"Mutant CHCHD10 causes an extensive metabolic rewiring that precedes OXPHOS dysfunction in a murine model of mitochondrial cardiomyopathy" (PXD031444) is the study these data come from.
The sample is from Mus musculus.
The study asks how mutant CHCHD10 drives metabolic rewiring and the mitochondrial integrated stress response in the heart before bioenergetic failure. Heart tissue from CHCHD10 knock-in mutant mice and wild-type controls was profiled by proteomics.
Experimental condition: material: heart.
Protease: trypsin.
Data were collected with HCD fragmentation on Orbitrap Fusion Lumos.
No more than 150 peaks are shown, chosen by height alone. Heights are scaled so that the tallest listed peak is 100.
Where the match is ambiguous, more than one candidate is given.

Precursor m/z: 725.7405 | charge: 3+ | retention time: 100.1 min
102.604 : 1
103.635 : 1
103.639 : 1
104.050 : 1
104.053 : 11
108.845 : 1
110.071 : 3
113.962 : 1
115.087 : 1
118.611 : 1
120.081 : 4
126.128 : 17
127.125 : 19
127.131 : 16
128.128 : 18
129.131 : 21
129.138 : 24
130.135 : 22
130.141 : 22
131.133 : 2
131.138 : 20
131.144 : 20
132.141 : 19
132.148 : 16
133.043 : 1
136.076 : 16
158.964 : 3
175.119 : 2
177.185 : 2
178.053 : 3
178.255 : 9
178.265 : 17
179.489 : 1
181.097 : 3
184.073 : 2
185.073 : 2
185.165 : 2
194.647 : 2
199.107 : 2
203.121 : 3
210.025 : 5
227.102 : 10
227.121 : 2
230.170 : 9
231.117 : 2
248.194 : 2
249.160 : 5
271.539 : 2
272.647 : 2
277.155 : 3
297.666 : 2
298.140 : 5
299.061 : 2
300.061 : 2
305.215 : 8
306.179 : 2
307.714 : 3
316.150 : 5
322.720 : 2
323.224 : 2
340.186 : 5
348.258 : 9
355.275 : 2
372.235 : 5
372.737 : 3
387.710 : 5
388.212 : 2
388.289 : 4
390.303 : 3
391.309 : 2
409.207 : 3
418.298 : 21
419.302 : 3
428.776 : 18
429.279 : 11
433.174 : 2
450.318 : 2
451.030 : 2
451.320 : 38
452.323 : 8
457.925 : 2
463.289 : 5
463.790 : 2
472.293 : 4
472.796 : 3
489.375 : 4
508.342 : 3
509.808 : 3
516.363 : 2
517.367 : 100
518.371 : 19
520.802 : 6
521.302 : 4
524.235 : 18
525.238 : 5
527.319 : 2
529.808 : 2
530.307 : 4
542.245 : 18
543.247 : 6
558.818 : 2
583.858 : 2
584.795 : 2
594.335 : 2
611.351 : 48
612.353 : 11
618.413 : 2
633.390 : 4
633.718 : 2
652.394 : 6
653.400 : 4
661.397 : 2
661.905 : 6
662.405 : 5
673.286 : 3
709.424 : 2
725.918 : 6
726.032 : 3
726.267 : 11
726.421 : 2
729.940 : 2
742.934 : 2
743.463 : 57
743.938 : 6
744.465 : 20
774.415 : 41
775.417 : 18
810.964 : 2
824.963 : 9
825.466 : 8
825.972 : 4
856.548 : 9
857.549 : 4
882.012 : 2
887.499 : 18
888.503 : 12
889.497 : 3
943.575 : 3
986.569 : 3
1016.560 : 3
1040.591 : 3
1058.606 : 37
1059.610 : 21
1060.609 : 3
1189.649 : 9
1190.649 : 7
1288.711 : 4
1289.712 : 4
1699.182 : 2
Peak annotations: [(451.320, "y1+ +K(tmtpro)"), (611.351, "y2+ +C(cam)"), (306.179, "y2++"), (774.415, "y3+ +Y"), (387.710, "y3++"), (887.499, "y4+ +I"), (986.569, "y5+ +V"), (418.298, "b1+ +(tmtpro)-L"), (517.367, "b2+ +V"), (743.463, "b4+ +PE"), (856.548, "b5+ +L"), (943.575, "b6+ +S"), (1058.606, "b7+ +D"), (1189.649, "b8+ +M"), (1288.711, "b9+ +V"), (297.666, "y2-NH3++"), (1040.591, "b7-H2O+"), (390.303, "a1+"), (489.375, "a2+"), (199.107, "int. PE-CO"), (203.121, "int. MV-CO"), (227.102, "int. PE"), (231.117, "int. MV"), (249.160, "int. IY-CO"), (277.155, "int. IY"), (298.140, "int. LSD-H2O"), (316.150, "int. LSD"), (340.186, "int. PEL"), (433.174, "int. SDMV"), (542.245, "int. PELSD"), (673.286, "int. PELSDM"), (104.053, "immonium M"), (133.043, "immonium C(cam)"), (136.076, "immonium Y"), (305.215, "cleaved tag"), (126.128, "reporter ion"), (127.125, "reporter ion"), (127.131, "reporter ion"), (128.128, "reporter ion"), (129.131, "reporter ion"), (129.138, "reporter ion"), (130.135, "reporter ion"), (130.141, "reporter ion"), (131.133, "reporter ion"), (131.138, "reporter ion"), (131.144, "reporter ion"), (132.141, "reporter ion"), (132.148, "reporter ion"), (388.212, "y3++ isotope"), (419.302, "b1+ isotope"), (452.323, "y1+ isotope"), (518.371, "b2+ isotope"), (543.247, "int. PELSD isotope"), (612.353, "y2+ isotope"), (744.465, "b4+ isotope"), (775.417, "y3+ isotope"), (857.549, "b5+ isotope"), (888.503, "y4+ isotope"), (1059.610, "b7+ isotope"), (1060.609, "b7+ 2nd isotope"), (1190.649, "b8+ isotope"), (1289.712, "b9+ isotope")]
Possible identities:
- (tmtpro)-LVPELSDMVIYC(cam)K(tmtpro) [99%]
Modified residues: a TMTpro tag on the N-terminus, carbamidomethylation on C12 and a TMTpro tag on K13 | Calculated mass: 2174.1976 Da | Organism: Mus musculus | Neutral mass: 2174.200 Da